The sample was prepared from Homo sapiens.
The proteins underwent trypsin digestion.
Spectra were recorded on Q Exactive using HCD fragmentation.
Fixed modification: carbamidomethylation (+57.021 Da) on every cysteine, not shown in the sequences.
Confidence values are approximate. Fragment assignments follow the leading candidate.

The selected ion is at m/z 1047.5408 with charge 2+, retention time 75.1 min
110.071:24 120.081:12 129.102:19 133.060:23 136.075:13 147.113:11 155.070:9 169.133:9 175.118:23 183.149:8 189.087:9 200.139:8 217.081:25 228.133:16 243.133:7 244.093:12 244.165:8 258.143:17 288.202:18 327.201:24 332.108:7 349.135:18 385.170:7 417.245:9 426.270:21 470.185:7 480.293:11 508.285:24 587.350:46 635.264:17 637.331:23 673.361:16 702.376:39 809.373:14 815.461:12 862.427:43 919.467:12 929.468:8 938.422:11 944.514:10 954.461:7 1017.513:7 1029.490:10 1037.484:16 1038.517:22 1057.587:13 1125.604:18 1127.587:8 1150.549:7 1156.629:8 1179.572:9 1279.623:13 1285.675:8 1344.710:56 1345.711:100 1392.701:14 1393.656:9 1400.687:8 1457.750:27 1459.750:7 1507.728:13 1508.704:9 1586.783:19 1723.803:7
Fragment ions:
| m/z | ion |
|---|---|
| 175.118 | y1 +R |
| 288.202 | y2 +I |
| 417.245 | y3 +E |
| 587.350 | y5 +GI |
| 702.376 | y6 +N[Deamidated] |
| 815.461 | y7 +I |
| 944.514 | y8 +E |
| 1057.587 | y9 +L |
| 1457.750 | y13 |
| 1586.783 | y14 +E |
| 862.427 | y15^2+ +H |
| 258.143 | b3 +SGL |
| 508.285 | b5 +LH |
| 637.331 | b6 +E |
| 809.373 | b8 +GD |
| 938.422 | b9 +E |
| 1037.484 | b10 +V |
| 1279.623 | b12 +LE |
| 1392.701 | b13 +I |
| 1507.728 | b14 +N[Deamidated] |
| 480.293 | a5 |
| 1038.517 | parent-H2O^2+ |
| 243.133 | internal-LE |
| 110.071 | imm H |
Ranked matches:
  SGLLHEGDEVLEIN[Deamidated]GIEIR (prob. 0.99)
Calculated mass: 2093.0641 Da; Share of listed intensity explained: 44%; Cleavages seen: 14 of 18; Precursor neutral mass: 2093.067 Da; Order not shown by the fragments: S1-L3, G7-D8, G15-I16